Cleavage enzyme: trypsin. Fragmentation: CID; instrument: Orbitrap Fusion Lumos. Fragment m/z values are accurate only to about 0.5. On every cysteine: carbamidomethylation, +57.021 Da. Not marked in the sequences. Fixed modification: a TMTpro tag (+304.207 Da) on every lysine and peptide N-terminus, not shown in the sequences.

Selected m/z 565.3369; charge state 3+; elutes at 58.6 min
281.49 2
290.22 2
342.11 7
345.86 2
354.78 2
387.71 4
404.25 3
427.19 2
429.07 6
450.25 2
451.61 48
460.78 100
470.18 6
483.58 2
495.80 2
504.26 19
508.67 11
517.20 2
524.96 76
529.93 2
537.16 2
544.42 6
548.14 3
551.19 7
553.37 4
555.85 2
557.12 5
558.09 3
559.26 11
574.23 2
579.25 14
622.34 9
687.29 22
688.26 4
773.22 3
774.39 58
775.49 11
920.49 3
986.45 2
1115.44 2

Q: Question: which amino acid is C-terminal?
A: Lysine, i.e. K.

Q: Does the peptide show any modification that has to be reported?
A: Modifications to report: none.

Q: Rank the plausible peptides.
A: VLGISPDEQK
Conf.: 0.99

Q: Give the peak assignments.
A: 290.22 = y_2 2+ | 387.71 = b_5 2+ | 404.25 = b_1 | 451.61 = y_5-H2O 2+ or y_1 | 460.78 = y_5 2+ | 504.26 = y_6 2+ | 559.26 = parent-H2O 3+ | 579.25 = y_2 | 622.34 = b_9 2+ | 687.29 = b_4 | 688.26 = b_4 13C | 774.39 = b_5 | 775.49 = b_5 13C | 920.49 = y_5 | 986.45 = b_7 | 1115.44 = b_8

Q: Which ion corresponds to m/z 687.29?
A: The ion observed at m/z 687.29 is b_4. It represents the first 4 residues (VLGI), charge 1+.